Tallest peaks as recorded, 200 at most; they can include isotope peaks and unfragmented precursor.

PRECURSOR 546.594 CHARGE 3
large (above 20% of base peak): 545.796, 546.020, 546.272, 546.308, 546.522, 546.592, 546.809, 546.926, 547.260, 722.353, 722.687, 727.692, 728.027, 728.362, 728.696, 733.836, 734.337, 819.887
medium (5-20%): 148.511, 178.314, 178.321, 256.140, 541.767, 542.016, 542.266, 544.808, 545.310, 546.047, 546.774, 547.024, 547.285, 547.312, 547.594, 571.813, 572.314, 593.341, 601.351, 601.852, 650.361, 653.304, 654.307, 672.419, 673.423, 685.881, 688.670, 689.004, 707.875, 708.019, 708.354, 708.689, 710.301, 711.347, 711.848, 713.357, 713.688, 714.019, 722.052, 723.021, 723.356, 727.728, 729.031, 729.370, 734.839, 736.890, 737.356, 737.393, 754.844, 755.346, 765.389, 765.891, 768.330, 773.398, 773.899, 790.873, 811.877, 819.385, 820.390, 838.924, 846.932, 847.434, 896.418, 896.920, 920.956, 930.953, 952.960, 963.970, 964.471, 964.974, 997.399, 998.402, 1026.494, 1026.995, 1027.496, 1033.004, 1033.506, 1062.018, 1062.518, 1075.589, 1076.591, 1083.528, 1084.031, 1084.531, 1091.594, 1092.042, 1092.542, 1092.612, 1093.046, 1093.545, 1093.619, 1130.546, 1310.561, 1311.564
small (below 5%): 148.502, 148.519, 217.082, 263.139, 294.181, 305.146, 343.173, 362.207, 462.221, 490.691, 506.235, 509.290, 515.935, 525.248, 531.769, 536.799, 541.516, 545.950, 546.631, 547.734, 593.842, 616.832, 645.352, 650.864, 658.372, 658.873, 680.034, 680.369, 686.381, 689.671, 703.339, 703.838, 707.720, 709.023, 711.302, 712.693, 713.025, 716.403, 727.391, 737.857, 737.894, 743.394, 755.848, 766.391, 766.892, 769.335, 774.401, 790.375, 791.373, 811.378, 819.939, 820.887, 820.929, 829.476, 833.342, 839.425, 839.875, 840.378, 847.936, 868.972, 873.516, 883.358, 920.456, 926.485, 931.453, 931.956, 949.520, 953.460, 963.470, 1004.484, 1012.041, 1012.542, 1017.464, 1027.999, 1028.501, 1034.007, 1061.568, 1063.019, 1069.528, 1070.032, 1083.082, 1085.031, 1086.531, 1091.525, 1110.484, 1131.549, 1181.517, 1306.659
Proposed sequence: SEDFAHELALAC[+57.0215]FK 90%
Theoretical neutral mass: 1636.7555 Da
Bond coverage: 7 of 13
Observed mass: 1636.760 Da
Order not fixed by the main ion series: S1-E2, F4-E7, L8-A9, A11-C12
Peaks accounted for: 294.181: y2+, 525.248: y4+, 1306.659: y11+, 711.347: y12++, 703.339: z12++, 217.082: b2+, 833.342: c7+, 1017.464: c9+, 1130.546: c10+, 754.844: c13++, 546.592: precursor+++, 819.385: precursor++, 703.838: z12++ isotope, 711.848: y12++ isotope, 755.346: c13++ isotope, 755.848: c13++ 2nd isotope, 1131.549: c10+ isotope

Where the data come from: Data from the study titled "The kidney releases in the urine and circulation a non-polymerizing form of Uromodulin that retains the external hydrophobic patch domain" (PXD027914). The peptides result from digestion with trypsin. Fragmentation by EThcD.